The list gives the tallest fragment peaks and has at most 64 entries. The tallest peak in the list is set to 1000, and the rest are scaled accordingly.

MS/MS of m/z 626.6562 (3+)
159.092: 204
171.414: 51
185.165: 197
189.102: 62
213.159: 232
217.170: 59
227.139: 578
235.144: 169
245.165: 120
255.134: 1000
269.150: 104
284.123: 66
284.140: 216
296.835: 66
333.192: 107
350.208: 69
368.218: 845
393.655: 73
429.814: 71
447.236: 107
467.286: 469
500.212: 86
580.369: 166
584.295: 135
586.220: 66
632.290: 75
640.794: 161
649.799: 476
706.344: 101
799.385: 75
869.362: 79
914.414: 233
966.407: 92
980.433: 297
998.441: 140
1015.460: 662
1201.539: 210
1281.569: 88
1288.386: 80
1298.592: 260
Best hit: [Delta:H(2)C(2)]-VELVLPWTDNTHNWK
Confidence in the match: tentative
Alternative assignments: [Delta:H(2)C(2)]-VEIVLPWTDNTHNWK, tentative
These differ only by I and L, which have the same mass.
Neutral mass: 1876.947 Da
What each peak is for the leading candidate:
333.192,y2 +WK
447.236,y3 +N
584.295,y4 +H
799.385,y6 +NT
914.414,y7 +D
1015.460,y8 +T
1201.539,y9 +W
1298.592,y10 +P
649.799,y10^2+
706.344,y11^2+ +L
255.134,b2 +[Delta:H(2)C(2)]-VE
368.218,b3 +L
467.286,b4 +V
580.369,b5 +L
284.140,y4-NH3^2+
998.441,y8-NH3
1281.569,y10-NH3
640.794,y10-H2O^2+
350.208,b3-H2O
227.139,a2
185.165,internal LV-CO
213.159,internal LV
500.212,internal PWTD
159.092,immonium W

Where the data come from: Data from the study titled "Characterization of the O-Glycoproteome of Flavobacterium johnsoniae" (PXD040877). The sample was taken from Flavobacterium johnsoniae UW101. The peptides result from digestion with trypsin. MS instrument: Orbitrap Fusion Lumos.